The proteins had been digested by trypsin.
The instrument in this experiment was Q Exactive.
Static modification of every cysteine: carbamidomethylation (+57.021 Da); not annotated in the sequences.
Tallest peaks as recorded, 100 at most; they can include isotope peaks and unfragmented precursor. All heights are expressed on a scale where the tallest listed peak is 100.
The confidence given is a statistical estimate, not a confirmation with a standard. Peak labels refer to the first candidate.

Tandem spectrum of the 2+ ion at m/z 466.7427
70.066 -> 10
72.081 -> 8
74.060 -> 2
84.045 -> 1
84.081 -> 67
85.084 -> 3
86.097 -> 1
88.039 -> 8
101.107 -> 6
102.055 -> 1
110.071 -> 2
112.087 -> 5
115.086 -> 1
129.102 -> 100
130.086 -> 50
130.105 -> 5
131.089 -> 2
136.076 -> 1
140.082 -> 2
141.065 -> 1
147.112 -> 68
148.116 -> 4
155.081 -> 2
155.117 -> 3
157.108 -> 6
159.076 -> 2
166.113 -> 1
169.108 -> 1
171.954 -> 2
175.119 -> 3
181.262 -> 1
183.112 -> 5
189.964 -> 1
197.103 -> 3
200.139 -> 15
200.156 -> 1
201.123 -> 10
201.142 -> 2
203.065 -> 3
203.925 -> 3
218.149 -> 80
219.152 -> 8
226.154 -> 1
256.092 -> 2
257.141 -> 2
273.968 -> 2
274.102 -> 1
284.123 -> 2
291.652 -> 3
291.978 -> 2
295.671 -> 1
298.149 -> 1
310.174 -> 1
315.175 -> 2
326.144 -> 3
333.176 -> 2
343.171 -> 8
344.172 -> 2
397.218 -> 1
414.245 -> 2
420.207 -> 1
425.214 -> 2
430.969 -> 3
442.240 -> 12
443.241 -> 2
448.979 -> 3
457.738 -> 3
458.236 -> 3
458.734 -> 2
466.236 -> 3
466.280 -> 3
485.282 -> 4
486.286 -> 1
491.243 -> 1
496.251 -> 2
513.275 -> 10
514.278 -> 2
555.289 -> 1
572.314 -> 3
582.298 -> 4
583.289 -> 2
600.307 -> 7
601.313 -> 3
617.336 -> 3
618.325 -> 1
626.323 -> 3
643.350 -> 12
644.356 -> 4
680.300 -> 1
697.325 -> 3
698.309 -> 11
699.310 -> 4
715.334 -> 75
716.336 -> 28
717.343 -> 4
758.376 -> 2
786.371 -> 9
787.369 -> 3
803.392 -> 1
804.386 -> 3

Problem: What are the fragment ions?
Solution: 147.11 is y(1) | 218.15 is y(2) | 333.18 is y(3) | 420.21 is y(4) | 491.24 is y(5) | 343.17 is b(3) | 442.24 is b(4) | 513.28 is b(5) | 257.14 is b(5)²⁺ | 600.31 is b(6) | 715.33 is b(7) | 786.37 is b(8) | 129.10 is y(1)-H2O | 130.09 is y(1)-NH3 | 200.14 is y(2)-H2O | 201.12 is y(2)-NH3 | 197.10 is b(2)-NH3 | 326.14 is b(3)-NH3 | 425.21 is b(4)-NH3 | 496.25 is b(5)-NH3 | 582.30 is b(6)-H2O | 291.65 is b(6)-H2O²⁺ | 697.33 is b(7)-H2O | 698.31 is b(7)-NH3 | 315.18 is a(3) | 414.25 is a(4) | 485.28 is a(5) | 572.31 is a(6) | 758.38 is a(8) | 457.74 is parent-H2O²⁺ | 141.07 is AS-H2O internal | 159.08 is AS internal | 203.07 is SD internal | 256.09 is ASD-H2O internal | 274.10 is ASD internal | 72.08 is immonium V | 84.05 is immonium E-H2O | 84.08 is immonium K-NH3 | 88.04 is immonium D | 101.11 is immonium K | 102.06 is immonium E | 112.09 is immonium R-NH3 | 85.08 is immonium K-NH3 13C | 130.11 is y(1)-H2O 13C | 131.09 is y(1)-NH3 13C | 148.12 is y(1) 13C | 201.14 is y(2)-H2O 13C | 219.15 is y(2) 13C | 344.17 is b(3) 13C | 443.24 is b(4) 13C | 458.24 is parent-H2O²⁺ 13C | 458.73 is parent-H2O²⁺ 13C2 | 486.29 is a(5) 13C | 514.28 is b(5) 13C | 601.31 is b(6) 13C | 699.31 is b(7)-NH3 13C | 716.34 is b(7) 13C | 717.34 is b(7) 13C2 | 787.37 is b(8) 13C

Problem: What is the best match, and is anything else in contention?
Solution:
* RGEVASDAK: 99%

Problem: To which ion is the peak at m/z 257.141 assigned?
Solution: The ion b(5)²⁺ accounts for m/z 257.141: the first 5 residues (RGEVA), charge 2+.

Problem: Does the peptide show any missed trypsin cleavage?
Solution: The peptide has 1, after R1.